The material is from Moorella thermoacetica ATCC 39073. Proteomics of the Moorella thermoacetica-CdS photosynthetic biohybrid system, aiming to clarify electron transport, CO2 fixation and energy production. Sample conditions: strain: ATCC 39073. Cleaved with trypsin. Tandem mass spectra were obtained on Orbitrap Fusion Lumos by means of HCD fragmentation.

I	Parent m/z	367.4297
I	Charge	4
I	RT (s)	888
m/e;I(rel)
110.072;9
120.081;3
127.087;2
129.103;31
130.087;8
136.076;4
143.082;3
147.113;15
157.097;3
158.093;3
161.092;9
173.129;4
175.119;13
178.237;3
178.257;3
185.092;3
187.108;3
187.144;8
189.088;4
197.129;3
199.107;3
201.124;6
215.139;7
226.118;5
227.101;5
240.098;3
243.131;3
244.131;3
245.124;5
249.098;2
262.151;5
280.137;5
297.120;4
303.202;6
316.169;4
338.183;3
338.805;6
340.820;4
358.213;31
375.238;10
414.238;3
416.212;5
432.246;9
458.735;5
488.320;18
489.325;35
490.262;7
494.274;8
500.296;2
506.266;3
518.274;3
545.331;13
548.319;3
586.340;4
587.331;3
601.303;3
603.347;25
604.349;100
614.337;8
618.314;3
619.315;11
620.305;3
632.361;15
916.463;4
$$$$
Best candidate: MGPQHPSTHGVYR [85%] or something else [15%]
Modified residues: none | Chemical formula: C63H95N21O18S | Calculated monoisotopic mass: 1465.6885 Da | Backbone bonds with an ion: 5 of 12 | Neutral mass: 1465.690 Da | Termini: one end was not made by the enzyme | Stretches of unproven order: M1-H5, P6-T8, G10-V11
Fragment assignments: Imm-H 110.072, Imm-Y 136.076, y1-17 158.093, y1 175.119, y5^2 316.169, y2 338.183, y8^2 458.735, y4 494.274, y8 916.463